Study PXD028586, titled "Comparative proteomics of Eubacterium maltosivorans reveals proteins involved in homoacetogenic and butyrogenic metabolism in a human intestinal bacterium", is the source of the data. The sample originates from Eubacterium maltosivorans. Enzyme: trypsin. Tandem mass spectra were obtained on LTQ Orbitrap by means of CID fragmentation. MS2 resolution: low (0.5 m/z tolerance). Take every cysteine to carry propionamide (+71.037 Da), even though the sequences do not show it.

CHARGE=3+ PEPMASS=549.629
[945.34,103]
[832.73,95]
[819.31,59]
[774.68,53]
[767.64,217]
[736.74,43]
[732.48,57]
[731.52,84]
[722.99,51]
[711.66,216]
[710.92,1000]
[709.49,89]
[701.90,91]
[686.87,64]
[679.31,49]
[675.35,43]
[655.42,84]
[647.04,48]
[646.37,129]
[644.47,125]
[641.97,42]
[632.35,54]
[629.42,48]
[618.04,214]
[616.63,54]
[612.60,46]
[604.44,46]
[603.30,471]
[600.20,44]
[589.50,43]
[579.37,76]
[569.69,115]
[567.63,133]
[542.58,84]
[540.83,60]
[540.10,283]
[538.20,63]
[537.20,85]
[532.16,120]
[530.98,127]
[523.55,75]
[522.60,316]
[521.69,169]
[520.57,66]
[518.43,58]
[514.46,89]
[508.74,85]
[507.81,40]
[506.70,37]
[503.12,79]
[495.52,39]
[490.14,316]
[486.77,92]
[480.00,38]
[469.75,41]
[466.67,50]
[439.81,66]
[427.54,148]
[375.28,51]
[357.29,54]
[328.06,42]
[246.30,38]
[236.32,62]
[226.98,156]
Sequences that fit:
* ILEDFKQAVLDEAR (confidence 99%)
Chemical formula: C73H119N19O24
Monoisotopic mass: 1645.8675 Da
Bonds covered: 8 of 13
Protein's organism: Eubacterium maltosivorans
Measured neutral mass: 1645.865 Da
Peak assignments:
[945.34,103] <b8>
[832.73,95] <n/a>
[819.31,59] <n/a>
[774.68,53] <n/a>
[767.64,217] <y13++>
[736.74,43] <b13++>
[732.48,57] <n/a>
[731.52,84] <n/a>
[722.99,51] <n/a>
[711.66,216] <n/a>
[710.92,1000] <y12++>
[709.49,89] <n/a>
[701.90,91] <n/a>
[686.87,64] <n/a>
[679.31,49] <n/a>
[675.35,43] <n/a>
[655.42,84] <n/a>
[647.04,48] <n/a>
[646.37,129] <y11++>
[644.47,125] <n/a>
[641.97,42] <n/a>
[632.35,54] <n/a>
[629.42,48] <n/a>
[618.04,214] <b5>
[616.63,54] <n/a>
[612.60,46] <n/a>
[604.44,46] <y5 isotope>
[603.30,471] <y5>
[600.20,44] <b5-H2O>
[589.50,43] <n/a>
[579.37,76] <b10++>
[569.69,115] <n/a>
[567.63,133] <n/a>
[542.58,84] <n/a>
[540.83,60] <n/a>
[540.10,283] <n/a>
[538.20,63] <n/a>
[537.20,85] <n/a>
[532.16,120] <n/a>
[530.98,127] <n/a>
[523.55,75] <n/a>
[522.60,316] <b9++>
[521.69,169] <n/a>
[520.57,66] <n/a>
[518.43,58] <n/a>
[514.46,89] <n/a>
[508.74,85] <n/a>
[507.81,40] <n/a>
[506.70,37] <n/a>
[503.12,79] <n/a>
[495.52,39] <n/a>
[490.14,316] <y4>
[486.77,92] <n/a>
[480.00,38] <n/a>
[469.75,41] <n/a>
[466.67,50] <n/a>
[439.81,66] <n/a>
[427.54,148] <n/a>
[375.28,51] <n/a>
[357.29,54] <n/a>
[328.06,42] <a3>
[246.30,38] <n/a>
[236.32,62] <n/a>
[226.98,156] <b2>